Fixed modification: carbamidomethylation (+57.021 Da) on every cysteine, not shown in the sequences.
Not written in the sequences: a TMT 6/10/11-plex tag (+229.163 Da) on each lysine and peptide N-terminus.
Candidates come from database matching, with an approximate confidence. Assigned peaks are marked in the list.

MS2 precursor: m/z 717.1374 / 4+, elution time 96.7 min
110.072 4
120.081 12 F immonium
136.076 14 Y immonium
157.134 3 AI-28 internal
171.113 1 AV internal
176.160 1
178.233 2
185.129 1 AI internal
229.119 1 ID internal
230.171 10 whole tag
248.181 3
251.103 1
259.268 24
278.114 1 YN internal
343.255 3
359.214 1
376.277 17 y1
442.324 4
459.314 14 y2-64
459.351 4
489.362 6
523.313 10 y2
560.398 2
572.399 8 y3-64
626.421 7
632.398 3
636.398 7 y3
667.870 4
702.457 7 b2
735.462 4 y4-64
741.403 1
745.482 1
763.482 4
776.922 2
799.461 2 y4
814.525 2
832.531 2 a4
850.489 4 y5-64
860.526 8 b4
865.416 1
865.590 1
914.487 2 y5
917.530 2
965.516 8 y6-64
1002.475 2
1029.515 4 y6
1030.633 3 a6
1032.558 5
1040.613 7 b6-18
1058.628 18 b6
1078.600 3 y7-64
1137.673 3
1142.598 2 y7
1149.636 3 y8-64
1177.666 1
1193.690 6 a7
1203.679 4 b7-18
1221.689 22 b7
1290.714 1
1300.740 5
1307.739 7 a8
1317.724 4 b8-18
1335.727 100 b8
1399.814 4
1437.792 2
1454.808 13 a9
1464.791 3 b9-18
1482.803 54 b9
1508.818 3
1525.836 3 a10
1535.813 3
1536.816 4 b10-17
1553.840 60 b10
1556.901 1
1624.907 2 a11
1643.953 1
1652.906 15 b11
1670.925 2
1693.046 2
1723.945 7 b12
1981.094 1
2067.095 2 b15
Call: KDGTPTYNFAVAIDDYLM[Oxidation]K 99%
Formula: C122[13C]12H208N25[15N]3O38S | Calculated mass: 2864.5239 Da | Mass error: -1.2 ppm | Matched intensity: 80% | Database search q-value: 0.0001 | Precursor neutral mass: 2864.520 Da | Order not fixed by the main ion series: K1-D2, G3-T4, P5-T6
Probable second peptide in the scan: LVWLGDDYAALNTNEDGVVYFNIHHIK (5+, m/z 715.78): b2 442.324, y2 489.362, y3 626.421, y4 763.482, y7 1137.673, y8 1300.740, y9 1399.814, y12 1670.925

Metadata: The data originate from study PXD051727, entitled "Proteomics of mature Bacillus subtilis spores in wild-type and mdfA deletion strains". The sample was taken from Bacillus subtilis PY79. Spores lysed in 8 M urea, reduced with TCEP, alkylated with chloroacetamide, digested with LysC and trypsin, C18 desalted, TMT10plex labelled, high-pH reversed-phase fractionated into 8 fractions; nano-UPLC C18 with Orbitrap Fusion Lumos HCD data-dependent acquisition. Sample details: strain: PY79; material: mature spores; extract: high pH reversed-phase peptide fraction; fraction: 5. The enzyme used for digestion was trypsin.